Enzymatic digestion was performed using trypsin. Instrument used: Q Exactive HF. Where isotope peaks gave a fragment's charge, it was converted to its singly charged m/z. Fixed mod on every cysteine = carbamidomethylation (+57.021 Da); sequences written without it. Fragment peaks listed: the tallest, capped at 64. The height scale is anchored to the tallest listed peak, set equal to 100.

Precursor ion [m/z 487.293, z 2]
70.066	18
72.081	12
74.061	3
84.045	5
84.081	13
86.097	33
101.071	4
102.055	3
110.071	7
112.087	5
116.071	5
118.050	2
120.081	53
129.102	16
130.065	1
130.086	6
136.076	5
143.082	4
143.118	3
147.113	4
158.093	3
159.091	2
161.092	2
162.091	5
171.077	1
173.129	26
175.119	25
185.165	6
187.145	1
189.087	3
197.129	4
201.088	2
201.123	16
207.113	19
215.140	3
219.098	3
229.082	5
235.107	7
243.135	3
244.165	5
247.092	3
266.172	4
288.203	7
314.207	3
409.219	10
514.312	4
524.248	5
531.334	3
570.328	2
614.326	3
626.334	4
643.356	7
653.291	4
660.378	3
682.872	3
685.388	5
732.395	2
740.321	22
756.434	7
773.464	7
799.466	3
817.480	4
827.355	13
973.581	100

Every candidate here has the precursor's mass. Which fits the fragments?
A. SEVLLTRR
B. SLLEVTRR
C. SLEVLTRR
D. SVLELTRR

Answer: B
Matches among the b and y ions: 3 for A, 9 for B, 5 for C and 3 for D.

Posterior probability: 0.98
Ions assigned: 72.081 (immonium V); 74.061 (immonium T); 84.045 (immonium E-H2O); 86.097 (immonium L/I); 102.055 (immonium E); 112.087 (immonium R-NH3); 158.093 (y1-NH3); 173.129 (a2); 175.119 (y1); 201.123 (b2); 266.172 (y4²⁺); 314.207 (b3); 514.312 (y4-NH3); 531.334 (y4); 643.356 (b6); 660.378 (y5); 756.434 (y6-NH3); 773.464 (y6); 799.466 (b7); 973.581 (p)